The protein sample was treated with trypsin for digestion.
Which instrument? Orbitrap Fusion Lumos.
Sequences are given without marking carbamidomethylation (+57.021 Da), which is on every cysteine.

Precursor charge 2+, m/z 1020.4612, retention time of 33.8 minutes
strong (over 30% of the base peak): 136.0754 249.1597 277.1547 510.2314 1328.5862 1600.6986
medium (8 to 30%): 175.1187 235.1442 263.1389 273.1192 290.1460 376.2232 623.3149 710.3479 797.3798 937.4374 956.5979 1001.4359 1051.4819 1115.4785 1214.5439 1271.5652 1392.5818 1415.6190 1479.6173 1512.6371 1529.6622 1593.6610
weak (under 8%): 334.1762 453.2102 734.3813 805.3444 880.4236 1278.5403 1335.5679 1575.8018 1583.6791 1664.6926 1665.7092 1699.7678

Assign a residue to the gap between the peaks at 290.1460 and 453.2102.
The step is 163.0642; tyrosine (Y) has residue mass 163.0633 and matches it.

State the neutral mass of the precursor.
Neutral mass = 2 × (m/z − 1.00728) = 2038.908 Da.

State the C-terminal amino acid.
Arginine, symbol R.

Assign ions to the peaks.
136.0754 imm Y; 175.1187 y1; 235.1442 int YV-CO; 249.1597 a2; 263.1389 int YV; 273.1192 y2-NH3; 277.1547 b2; 290.1460 y2; 334.1762 int YVA; 376.2232 b3; 453.2102 y3; 510.2314 y4; 623.3149 y5; 710.3479 y6; 797.3798 y7; 937.4374 y9-CH4SO; 1001.4359 y9; 1051.4819 y10-CH4SO; 1115.4785 y10; 1214.5439 y11-CH4SO; 1271.5652 y12-CH4SO; 1278.5403 y11; 1328.5862 y13-CH4SO; 1335.5679 y12; 1392.5818 y13; 1415.6190 y14-CH4SO; 1479.6173 y14; 1529.6622 y15-CH4SO; 1593.6610 y15; 1600.6986 y16-CH4SO; 1664.6926 y16; 1665.7092 y16 isotope; 1699.7678 y17-CH4SO

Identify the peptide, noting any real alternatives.
- IYVANSGGYNGM(ox)SSLGYDR [99%]